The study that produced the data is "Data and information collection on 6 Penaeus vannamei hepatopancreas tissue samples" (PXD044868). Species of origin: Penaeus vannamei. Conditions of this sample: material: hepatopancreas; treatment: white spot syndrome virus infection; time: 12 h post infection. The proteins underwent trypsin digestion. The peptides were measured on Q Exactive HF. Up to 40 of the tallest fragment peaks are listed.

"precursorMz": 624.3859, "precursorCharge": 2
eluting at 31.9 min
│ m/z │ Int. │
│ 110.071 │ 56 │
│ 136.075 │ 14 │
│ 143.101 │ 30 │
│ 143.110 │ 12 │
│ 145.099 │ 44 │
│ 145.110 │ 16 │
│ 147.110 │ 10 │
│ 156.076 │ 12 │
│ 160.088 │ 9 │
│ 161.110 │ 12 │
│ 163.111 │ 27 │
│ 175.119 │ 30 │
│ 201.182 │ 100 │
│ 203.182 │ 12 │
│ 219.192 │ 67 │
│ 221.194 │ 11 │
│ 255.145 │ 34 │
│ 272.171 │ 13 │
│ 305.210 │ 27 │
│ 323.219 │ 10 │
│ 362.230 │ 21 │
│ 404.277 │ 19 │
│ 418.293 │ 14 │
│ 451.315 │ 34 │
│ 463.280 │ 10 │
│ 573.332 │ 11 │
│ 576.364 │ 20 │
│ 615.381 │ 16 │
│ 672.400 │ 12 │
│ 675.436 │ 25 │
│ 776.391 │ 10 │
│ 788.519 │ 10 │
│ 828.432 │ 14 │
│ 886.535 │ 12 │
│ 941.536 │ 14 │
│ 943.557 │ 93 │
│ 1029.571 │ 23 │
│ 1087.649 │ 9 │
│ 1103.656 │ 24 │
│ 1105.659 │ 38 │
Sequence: [+304.2054]-GTLVITSPR
Match probability: 0.98
PTMs: an iTRAQ 8-plex tag on the N-terminus
Molecular formula: C48[13C]7H98N15[15N]O16
Calculated mass: 1246.7552 Da
Precursor error: +1.6 ppm
Explained intensity: 25%
Bonds covered: 7 of 8
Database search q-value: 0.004
Protein match: Neuroglian (C7M84_016522, A0A3R7PG69)
Protein positions: 90-98
Protein's organism: Penaeus vannamei
Residues the ladder does not order: T6-S7
Peak labels: 175.119 = y1, 255.145 = y2-NH3, 272.171 = y2, 305.210 = cleaved tag, 362.230 = b1, 463.280 = b2, 573.332 = y5, 576.364 = b3, 615.381 = p-H2O²⁺, 672.400 = y6, 675.436 = b4, 788.519 = b5, 886.535 = y8